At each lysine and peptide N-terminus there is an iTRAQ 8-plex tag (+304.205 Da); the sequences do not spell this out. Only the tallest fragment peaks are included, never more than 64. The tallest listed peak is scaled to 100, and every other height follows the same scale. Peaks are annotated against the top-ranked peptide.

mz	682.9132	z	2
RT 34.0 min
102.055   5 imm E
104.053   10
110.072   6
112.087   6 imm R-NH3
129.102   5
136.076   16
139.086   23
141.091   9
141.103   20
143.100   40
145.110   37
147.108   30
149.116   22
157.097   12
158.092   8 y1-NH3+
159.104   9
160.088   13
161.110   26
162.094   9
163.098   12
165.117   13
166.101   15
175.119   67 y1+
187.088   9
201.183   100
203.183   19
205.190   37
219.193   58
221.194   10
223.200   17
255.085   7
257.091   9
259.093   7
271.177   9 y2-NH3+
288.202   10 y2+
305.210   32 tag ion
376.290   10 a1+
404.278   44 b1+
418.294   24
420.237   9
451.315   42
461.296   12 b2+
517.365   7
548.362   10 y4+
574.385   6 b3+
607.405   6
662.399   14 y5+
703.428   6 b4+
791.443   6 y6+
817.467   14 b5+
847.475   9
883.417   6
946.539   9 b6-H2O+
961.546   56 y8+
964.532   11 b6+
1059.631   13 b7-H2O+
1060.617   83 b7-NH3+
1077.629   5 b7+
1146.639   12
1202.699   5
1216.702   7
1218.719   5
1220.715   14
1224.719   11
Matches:
* VGLENFLLR: 99%
Formula: C56[13C]7H105N16[15N]O16
Calculated monoisotopic mass: 1363.8130 Da
Mass error: -0.9 ppm
Cleavages seen: 8 of 8
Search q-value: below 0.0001
Taxon: Acanthochromis polyacanthus
Precursor neutral mass: 1363.812 Da
Order taken from the database: none

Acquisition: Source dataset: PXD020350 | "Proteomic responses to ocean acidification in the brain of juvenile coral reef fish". Sample organism: Acanthochromis polyacanthus. Sample details: material: whole brain; time: juvenile, 5 weeks old; extract: protein, tryptic peptides, SCX fractionated; mixed channels: control and elevated CO2 (short-term, long-term, inter-generational) for sensitive and tolerant parental phenotypes. The proteins were cleaved with trypsin. Data were collected on Q Exactive HF.